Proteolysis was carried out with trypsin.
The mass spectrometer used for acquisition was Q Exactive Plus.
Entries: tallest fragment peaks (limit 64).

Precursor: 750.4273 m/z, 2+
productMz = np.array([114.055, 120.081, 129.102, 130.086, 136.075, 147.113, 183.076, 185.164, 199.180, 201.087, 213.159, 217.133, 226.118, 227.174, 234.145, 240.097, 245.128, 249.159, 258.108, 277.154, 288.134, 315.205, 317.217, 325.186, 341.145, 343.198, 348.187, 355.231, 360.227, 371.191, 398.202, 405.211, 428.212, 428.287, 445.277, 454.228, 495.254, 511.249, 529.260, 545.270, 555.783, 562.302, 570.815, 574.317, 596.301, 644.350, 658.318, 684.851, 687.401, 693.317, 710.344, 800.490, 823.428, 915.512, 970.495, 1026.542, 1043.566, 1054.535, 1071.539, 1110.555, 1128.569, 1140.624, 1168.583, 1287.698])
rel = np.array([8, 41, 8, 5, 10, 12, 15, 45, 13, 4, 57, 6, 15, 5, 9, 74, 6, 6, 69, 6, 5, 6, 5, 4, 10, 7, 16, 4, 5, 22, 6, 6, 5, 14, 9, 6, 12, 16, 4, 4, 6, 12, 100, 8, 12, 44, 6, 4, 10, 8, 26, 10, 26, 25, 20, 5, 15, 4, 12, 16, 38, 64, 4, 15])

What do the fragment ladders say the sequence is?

The 2+ precursor ion, m/z 750.4273, has neutral mass 1498.840 Da.

Start at 19.018 (water plus a proton) and follow the y series from the C-terminus:
y1 147.113: +128.095 = K
y3 317.217: +170.104 = a gap that could be A + V, or G + L/I
y4 445.277: +128.060 = Q
y5 574.317: +129.040 = E
y6 687.401: +113.084 = L/I
y7 800.490: +113.089 = L/I
y8 915.512: +115.022 = D
y9 1043.566: +128.054 = Q
y10 1140.624: +97.058 = P
y11 1287.698: +147.074 = F
Between the last y ion and the whole peptide (MH+): 212.15 = a gap that could be L/I + V

The b ladder begins at 1.007 (a proton) and is read from the N-terminus:
b2 213.159: +212.152 = a gap that could be L/I + V
b3 360.227: +147.068 = F

Combined: [212.152]FPQDLLEQ[170.104]K. These steps give only the mass of each gap. Mass does not tell L from I, so L stands for either.

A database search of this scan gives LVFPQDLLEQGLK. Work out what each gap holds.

212.152 = LV (calculated 212.152)
170.104 = GL (calculated 170.106)
Whole peptide: calculated 1498.840 Da, measured 1498.840.

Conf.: high
Ion assignments: 570.82 y10++; 240.10 EQ-H2O internal; 258.11 EQ internal; 1140.62 y10; 213.16 b2; 185.16 a2; 644.35 y11++; 120.08 imm. F; 915.51 y8; 371.19 LEQ internal; 1287.70 y11; 226.12 PQ internal; 1043.57 y9; 199.18 LL-CO internal; 562.30 y10-NH3++; 147.11 y1; 800.49 y7; 687.40 y6; 341.15 PQD internal; 445.28 y4; 574.32 y5; 129.10 y1-H2O; 245.13 FP internal; 454.23 PQDL internal; 217.13 FP-CO internal; 1026.54 y9-NH3; 360.23 b3; 317.22 y3; 130.09 y1-NH3; 428.21 LEQG internal; 227.17 LL internal